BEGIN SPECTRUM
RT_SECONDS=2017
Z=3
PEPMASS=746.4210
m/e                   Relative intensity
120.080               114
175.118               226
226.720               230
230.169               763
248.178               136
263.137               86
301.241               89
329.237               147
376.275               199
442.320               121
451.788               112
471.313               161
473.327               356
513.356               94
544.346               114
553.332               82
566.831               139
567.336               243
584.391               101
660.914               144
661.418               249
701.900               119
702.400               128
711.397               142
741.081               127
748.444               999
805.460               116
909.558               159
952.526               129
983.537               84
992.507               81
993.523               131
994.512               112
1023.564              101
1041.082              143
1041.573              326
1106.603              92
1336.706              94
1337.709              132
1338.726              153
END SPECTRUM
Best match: [TMT6plex]-SK[TMT6plex]VETELSSIC[Carbamidomethyl]SGILR
Certainty: 90%
Mods: a TMT 6/10/11-plex tag on the N-terminus, a TMT 6/10/11-plex tag on K2 and carbamidomethylation on C11 | Error: -4.1 ppm | Backbone bonds with an ion: 4 of 15 | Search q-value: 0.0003 | Protein's organism: Arabidopsis thaliana | Neutral mass: 2236.241 Da
What each peak is:
175.118	y1
230.169	intact tag
451.788	b4^2
566.831	b6^2
701.900	b9-NH3^2
702.400	b9-NH3^2 isotope
952.526	y15-NH3^2
992.507	y9
1023.564	b15-NH3^2

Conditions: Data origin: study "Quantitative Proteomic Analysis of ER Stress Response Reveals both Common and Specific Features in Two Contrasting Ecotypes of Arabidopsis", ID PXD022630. Species: Arabidopsis thaliana. Conditions of this sample: material: whole seedlings. Cleavage enzyme: trypsin. For these measurements the instrument was Q Exactive and fragmentation was done by HCD.